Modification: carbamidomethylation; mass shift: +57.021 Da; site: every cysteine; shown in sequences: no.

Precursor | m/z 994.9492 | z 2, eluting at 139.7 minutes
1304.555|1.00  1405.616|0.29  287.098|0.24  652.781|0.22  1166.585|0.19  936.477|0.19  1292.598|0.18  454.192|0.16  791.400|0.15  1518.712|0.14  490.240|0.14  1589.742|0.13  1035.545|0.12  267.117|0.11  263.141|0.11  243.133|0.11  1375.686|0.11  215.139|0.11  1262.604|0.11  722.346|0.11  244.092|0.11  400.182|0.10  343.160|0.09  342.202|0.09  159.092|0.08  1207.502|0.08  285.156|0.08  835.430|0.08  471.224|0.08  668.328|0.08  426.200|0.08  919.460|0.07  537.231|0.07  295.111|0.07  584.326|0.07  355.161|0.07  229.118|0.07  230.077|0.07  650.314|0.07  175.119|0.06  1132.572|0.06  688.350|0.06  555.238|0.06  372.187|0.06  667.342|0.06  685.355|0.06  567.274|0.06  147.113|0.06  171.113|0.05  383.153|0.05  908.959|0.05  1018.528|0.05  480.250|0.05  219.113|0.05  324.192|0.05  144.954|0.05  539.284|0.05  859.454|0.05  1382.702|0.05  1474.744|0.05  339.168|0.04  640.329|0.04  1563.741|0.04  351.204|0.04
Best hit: DNGLALTPPMGWMDWER (98%)
Error: -4.1 ppm; Share of listed intensity explained: 46%; Backbone bonds with an ion: 9 of 16; Measured neutral mass: 1987.884 Da; Residues the ladder does not order: D1-N2, P9-D14, W15-E16
Labelled peaks:
1304.555|1.00(y10)  1405.616|0.29(y11)  287.098|0.24(b3)  652.781|0.22(y10^2)  1166.585|0.19(unknown)  936.477|0.19(unknown)  1292.598|0.18(unknown)  454.192|0.16(b5-NH3)  791.400|0.15(unknown)  1518.712|0.14(unknown)  490.240|0.14(y3)  1589.742|0.13(unknown)  1035.545|0.12(unknown)  267.117|0.11(unknown)  263.141|0.11(unknown)  243.133|0.11(unknown)  1375.686|0.11(unknown)  215.139|0.11(int LT)  1262.604|0.11(unknown)  722.346|0.11(unknown)  244.092|0.11(unknown)  400.182|0.10(b4)  343.160|0.09(unknown)  342.202|0.09(unknown)  159.092|0.08(imm W)  1207.502|0.08(y9)  285.156|0.08(int NGL)  835.430|0.08(unknown)  471.224|0.08(b5)  668.328|0.08(b7-NH3)  426.200|0.08(unknown)  919.460|0.07(unknown)  537.231|0.07(unknown)  295.111|0.07(unknown)  584.326|0.07(unknown)  355.161|0.07(unknown)  229.118|0.07(unknown)  230.077|0.07(b2)  650.314|0.07(unknown)  175.119|0.06(y1)  1132.572|0.06(unknown)  688.350|0.06(unknown)  555.238|0.06(unknown)  372.187|0.06(a4)  667.342|0.06(b7-H2O)  685.355|0.06(b7)  567.274|0.06(b6-NH3)  147.113|0.06(unknown)  171.113|0.05(int GL)  383.153|0.05(b4-NH3)  908.959|0.05(unknown)  1018.528|0.05(unknown)  480.250|0.05(unknown)  219.113|0.05(unknown)  324.192|0.05(unknown)  144.954|0.05(unknown)  539.284|0.05(unknown)  859.454|0.05(unknown)  1382.702|0.05(unknown)  1474.744|0.05(unknown)  339.168|0.04(unknown)  640.329|0.04(unknown)  1563.741|0.04(unknown)  351.204|0.04(unknown)

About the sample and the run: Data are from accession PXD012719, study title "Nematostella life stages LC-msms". The material is from Nematostella vectensis. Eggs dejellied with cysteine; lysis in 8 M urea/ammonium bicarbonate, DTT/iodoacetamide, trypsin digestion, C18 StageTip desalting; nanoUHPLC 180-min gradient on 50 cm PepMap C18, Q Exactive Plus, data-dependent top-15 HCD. Protein digestion was performed with trypsin. For these spectra the fragmentation method was HCD.